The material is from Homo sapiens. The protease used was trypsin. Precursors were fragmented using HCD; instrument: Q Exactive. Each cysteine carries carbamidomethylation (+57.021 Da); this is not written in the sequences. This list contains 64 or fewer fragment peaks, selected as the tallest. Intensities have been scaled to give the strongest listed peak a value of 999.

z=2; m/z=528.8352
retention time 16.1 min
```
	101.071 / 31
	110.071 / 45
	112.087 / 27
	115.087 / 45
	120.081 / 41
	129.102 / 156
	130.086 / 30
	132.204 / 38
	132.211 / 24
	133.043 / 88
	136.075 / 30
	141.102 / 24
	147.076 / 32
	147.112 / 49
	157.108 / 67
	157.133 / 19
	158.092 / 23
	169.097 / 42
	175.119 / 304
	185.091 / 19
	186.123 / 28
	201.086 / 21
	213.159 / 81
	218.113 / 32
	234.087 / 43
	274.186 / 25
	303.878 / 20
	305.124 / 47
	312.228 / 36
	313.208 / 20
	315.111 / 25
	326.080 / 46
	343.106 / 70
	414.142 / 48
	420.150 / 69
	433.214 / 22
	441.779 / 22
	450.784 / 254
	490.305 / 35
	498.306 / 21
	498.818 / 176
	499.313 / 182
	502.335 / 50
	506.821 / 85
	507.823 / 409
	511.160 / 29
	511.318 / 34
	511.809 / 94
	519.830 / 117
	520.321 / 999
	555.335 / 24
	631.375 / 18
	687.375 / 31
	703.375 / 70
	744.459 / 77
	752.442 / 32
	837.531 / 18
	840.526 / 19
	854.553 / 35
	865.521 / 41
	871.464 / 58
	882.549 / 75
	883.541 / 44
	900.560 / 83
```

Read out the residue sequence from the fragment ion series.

The neutral mass calculated from the precursor m/z 528.8352 and charge 2+ is 1055.656 Da.

y ladder, starting at 19.018 for water plus a proton, read from the C-terminus:
y1 175.119: +156.101 = R
y ion 502.335: +327.216 = an unresolved gap
y ion 631.375: +129.040 = E
y ion 744.459: +113.084 = L/I
y ion 900.560: +156.101 = R
Taking the last y ion from MH+ leaves 156.10 = R

b ladder, starting at 1.007 for a proton, read from the N-terminus:
b2 313.208: +312.201 = perhaps R + R
b4 555.335: +242.127 = a gap that could be E + L/I, or K + N
b ion 882.549: +327.214 = an unresolved gap
From the end of the b ladder to the whole peptide (MH+, less water): 156.10 = R

Putting the steps together: RRLE(327.214 Da)R. This is not a full sequence. L stands for leucine or isoleucine, which have the same mass.

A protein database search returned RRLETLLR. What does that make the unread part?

The gap of 327.214 is TLL, calculated 327.216.
Peptide mass: 1055.656 Da (calculated).

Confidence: confident, 99%
Ions assigned: 112.087 is Imm-R-NH3; 157.108 is y1-H2O; 158.092 is y1-NH3; 175.119 is y1; 313.208 is b2; 441.779 is b7^2; 450.784 is y7^2; 502.335 is y4; 519.830 is precursor-H2O^2; 520.321 is precursor-NH3^2; 555.335 is b4; 631.375 is y5; 744.459 is y6; 752.442 is b6-NH3; 854.553 is a7; 865.521 is b7-NH3; 882.549 is b7; 883.541 is y7-NH3; 900.560 is y7